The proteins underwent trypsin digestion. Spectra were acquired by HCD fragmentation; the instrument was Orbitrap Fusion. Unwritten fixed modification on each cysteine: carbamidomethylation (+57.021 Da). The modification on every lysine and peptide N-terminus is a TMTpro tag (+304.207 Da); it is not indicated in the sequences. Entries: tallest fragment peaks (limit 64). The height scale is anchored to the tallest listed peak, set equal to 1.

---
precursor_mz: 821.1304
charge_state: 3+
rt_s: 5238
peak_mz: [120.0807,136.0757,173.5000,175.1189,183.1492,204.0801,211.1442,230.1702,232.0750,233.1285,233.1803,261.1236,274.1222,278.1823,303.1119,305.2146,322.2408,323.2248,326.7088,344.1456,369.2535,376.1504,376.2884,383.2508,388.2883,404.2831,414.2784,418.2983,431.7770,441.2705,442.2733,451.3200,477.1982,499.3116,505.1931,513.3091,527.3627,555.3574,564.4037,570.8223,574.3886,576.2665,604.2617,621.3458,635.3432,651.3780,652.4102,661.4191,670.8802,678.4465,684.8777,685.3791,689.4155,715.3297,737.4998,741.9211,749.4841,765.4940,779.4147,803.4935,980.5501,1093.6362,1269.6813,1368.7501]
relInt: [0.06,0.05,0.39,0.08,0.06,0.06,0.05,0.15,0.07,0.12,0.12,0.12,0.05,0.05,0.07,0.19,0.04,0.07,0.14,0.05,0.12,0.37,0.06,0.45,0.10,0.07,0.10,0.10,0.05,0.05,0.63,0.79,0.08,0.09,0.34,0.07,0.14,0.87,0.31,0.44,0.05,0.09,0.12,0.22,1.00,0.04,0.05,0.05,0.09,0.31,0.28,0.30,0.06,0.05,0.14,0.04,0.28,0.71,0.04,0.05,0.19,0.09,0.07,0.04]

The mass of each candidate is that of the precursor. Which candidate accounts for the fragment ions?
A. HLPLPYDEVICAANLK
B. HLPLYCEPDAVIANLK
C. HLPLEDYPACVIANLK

Selected: A, HLPLPYDEVICAANLK.

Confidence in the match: almost certain, 99%
Ion assignments: {"y1": 451.3200, "y2": 564.4037, "y3": 678.4465, "y4": 749.4841, "y6": 980.5501, "y7": 1093.6362, "b1": 442.2733, "b2": 555.3574, "b2++": 278.1823, "b3": 652.4102, "b3++": 326.7088, "b4": 765.4940, "b4++": 383.2508, "b5++": 431.7770, "b6++": 513.3091, "b7++": 570.8223, "b8": 1269.6813, "b8++": 635.3432, "b9": 1368.7501, "b9++": 684.8777, "y3-NH3": 661.4191, "y5-NH3": 803.4935, "a1": 414.2784, "a2": 527.3627, "a4": 737.4998, "internal-LP-CO": 183.1492, "internal-CA-CO": 204.0801, "internal-LP": 211.1442, "internal-CA": 232.0750, "internal-PY-CO": 233.1285, "internal-PY": 261.1236, "internal-IC": 274.1222, "internal-CAA": 303.1119, "internal-DEV": 344.1456, "internal-PYD": 376.1504, "internal-PYDE": 505.1931, "internal-PYDEV": 604.2617, "internal-PLPYDE": 715.3297, "Y immonium": 136.0757, "whole tag": 305.2146, "b9++ isotope": 685.3791}